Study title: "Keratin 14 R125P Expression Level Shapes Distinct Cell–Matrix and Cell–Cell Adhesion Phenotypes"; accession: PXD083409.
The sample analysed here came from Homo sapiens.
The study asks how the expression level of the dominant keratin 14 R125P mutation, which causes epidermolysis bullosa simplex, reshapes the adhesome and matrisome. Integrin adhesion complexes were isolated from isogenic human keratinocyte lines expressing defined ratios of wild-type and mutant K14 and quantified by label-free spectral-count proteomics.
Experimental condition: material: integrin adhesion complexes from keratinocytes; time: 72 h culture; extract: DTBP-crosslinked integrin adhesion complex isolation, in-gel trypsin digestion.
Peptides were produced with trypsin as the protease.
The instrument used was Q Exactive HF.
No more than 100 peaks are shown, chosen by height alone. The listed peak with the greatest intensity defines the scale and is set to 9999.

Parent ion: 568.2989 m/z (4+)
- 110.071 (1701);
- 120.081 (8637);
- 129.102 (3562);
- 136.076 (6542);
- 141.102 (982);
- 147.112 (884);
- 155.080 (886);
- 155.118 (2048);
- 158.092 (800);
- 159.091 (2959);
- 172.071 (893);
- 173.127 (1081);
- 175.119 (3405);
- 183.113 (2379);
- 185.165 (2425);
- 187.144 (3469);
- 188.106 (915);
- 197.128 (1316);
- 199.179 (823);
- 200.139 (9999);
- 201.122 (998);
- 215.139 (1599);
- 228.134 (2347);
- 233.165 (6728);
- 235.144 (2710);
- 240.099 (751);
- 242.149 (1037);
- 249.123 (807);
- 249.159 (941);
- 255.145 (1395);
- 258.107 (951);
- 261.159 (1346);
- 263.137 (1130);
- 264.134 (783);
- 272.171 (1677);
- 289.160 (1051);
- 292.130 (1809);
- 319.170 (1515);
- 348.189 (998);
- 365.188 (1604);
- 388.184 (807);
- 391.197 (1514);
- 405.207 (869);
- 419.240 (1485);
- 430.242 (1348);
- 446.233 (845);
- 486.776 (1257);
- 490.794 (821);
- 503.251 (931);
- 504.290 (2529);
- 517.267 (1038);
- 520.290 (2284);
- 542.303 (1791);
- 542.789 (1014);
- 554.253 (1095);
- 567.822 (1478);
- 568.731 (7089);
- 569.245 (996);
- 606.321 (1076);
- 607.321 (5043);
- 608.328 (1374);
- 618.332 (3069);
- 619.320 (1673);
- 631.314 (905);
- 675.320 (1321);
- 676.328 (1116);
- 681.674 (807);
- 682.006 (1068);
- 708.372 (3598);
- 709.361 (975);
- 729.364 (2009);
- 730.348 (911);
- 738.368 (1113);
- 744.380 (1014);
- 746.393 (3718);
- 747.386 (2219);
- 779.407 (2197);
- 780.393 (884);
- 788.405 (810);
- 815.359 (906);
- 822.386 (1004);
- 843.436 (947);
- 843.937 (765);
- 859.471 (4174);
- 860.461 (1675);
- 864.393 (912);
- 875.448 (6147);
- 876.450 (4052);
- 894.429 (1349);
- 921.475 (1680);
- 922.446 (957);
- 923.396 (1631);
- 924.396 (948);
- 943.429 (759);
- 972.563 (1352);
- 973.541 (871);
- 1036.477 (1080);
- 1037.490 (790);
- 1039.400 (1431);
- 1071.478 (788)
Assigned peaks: 158.092 y1-NH3, 159.091 W immonium, 175.119 y1, 200.139 a2, 228.134 b2, 319.170 y3, 348.189 b6-H2O++, 365.188 y7-NH3++, 430.242 y8++, 486.776 y9++, 504.290 y5, 542.303 y10-NH3++, 606.321 y11-NH3++, 618.332 y6, 681.674 y18+++, 682.006 y18+++ 13C, 729.364 y7-NH3, 746.393 y7, 779.407 y14++, 843.436 y15++, 843.937 y15++ 13C, 859.471 y8, 875.448 b15-NH3++, 972.563 y9
Plausible peptides: {"NLGNWKEEAQQLLQNGKSGR": 0.99}
Modifications: none
Calculated monoisotopic mass: 2269.1563 Da
Matched intensity: 31%
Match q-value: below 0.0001
From protein: Laminin subunit gamma-2 (LAMC2, Q13753)
Location: 898-917
Precursor neutral mass: 2269.166 Da
Order not shown by the fragments: N1-L2, G3-W5, E7-Q11, G16-K17, S18-G19